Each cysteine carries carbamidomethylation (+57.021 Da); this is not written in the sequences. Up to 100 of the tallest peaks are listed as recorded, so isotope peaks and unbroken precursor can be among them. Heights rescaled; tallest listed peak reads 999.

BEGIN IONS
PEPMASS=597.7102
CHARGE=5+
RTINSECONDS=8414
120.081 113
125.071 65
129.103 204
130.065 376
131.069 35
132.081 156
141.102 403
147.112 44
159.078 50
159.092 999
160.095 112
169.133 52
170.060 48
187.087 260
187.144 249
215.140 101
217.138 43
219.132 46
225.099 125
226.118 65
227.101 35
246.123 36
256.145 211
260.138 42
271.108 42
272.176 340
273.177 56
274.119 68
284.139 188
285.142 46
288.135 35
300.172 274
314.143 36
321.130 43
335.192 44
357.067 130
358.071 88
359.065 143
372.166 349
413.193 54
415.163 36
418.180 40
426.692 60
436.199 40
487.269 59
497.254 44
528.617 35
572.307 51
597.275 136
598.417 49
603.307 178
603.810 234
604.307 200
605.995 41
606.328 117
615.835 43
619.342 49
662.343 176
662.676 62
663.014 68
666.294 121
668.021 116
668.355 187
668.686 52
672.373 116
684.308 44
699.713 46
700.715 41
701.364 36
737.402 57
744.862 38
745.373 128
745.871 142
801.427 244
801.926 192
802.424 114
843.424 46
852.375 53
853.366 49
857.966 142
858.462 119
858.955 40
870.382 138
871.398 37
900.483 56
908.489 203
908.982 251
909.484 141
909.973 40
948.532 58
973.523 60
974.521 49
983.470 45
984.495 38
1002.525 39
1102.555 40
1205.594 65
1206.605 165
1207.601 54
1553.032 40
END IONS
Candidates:
#1 SHFPQSWLWTIEELKEPEKNGISTK, probability 0.99
Modified residues: none
Molecular formula: C137H206N34O41
Calculated monoisotopic mass: 2983.5080 Da
Explained intensity: 38%
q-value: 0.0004
Protein's organism: Mus musculus
Precursor neutral mass: 2983.515 Da
Order not fixed by the main ion series: S1-H2, P4-S6, P17-K19, N20-I22, S23-T24
Explained peaks: 120.08 [imm(F)], 129.10 [y1-H2O], 147.11 [y1], 159.09 [y3-H2O^2+], 225.10 [b2], 335.19 [y3], 372.17 [b3], 426.69 [b7-H2O^2+], 487.27 [y9^2+], 572.31 [y15^3+], 606.00 [y16^3+], 615.84 [y11^2+], 619.34 [y6], 666.29 [b6-H2O], 668.02 [y17^3+], 668.36 [y17^3+ isotope], 668.69 [y17^3+ 2nd isotope], 672.37 [y12^2+], 684.31 [b6], 801.43 [y14^2+], 801.93 [y14^2+ isotope], 802.42 [y14^2+ 2nd isotope], 852.38 [b7-H2O], 853.37 [b7-NH3], 857.97 [y15^2+], 858.46 [y15^2+ isotope], 870.38 [b7], 908.49 [y16^2+], 973.52 [y9], 974.52 [y9 isotope], 983.47 [b8], 1102.56 [y10]

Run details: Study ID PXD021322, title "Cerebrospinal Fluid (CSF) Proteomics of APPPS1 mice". The material is from Mus musculus. Proteins were subjected to digestion with trypsin. For these measurements the instrument was Q Exactive and fragmentation was done by HCD.